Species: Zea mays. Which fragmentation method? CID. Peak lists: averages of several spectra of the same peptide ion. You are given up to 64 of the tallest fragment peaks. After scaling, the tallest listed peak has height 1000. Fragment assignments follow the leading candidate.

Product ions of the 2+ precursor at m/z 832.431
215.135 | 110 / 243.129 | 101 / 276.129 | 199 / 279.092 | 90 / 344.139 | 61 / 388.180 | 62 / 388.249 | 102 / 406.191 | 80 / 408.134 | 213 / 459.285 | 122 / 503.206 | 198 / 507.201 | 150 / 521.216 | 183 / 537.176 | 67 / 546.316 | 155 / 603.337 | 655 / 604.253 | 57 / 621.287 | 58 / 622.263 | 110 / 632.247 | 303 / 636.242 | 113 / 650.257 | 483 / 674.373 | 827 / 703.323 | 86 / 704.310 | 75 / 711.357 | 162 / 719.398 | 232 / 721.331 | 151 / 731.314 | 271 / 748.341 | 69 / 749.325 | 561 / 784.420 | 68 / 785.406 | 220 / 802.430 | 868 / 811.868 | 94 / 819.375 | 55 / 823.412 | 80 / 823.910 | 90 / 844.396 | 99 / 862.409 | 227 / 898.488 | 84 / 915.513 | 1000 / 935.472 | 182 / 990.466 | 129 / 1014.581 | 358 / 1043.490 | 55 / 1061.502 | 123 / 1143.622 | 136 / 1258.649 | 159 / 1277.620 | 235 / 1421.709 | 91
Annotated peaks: {"y3": 388.25, "y4": 459.29, "y5": 546.32, "y6": 603.34, "y7": 674.37, "y8": 802.43, "y9": 915.51, "y10": 1014.58, "y11": 1143.62, "y12": 1258.65, "y13": 1421.71, "y13^2": 711.36, "b2": 243.13, "b3": 406.19, "b4": 521.22, "b5": 650.26, "b6": 749.33, "b7": 862.41, "b8": 990.47, "b9": 1061.50, "y8-18": 784.42, "y8-17": 785.41, "y9-17": 898.49, "b3-18": 388.18, "b4-18": 503.21, "b5-18": 632.25, "b6-18": 731.31, "b7-18": 844.40, "b9-18": 1043.49, "a2": 215.14, "a5": 622.26, "a6": 721.33, "p-18^2": 823.41, "p-17^2": 823.91, "internal-YD": 279.09, "internal-DEV": 344.14, "internal-YDE": 408.13, "internal-YDEV": 507.20}
Possible peptides:
1) EIYDEVLQAGSALQK - 99%
Modifications: none
Elemental formula: C73H118N18O26
Calculated monoisotopic mass: 1662.8465 Da
Share of listed intensity explained: 85%
Bonds covered: 11 of 14
Order not fixed by the main ion series: E1-I2, L13-K15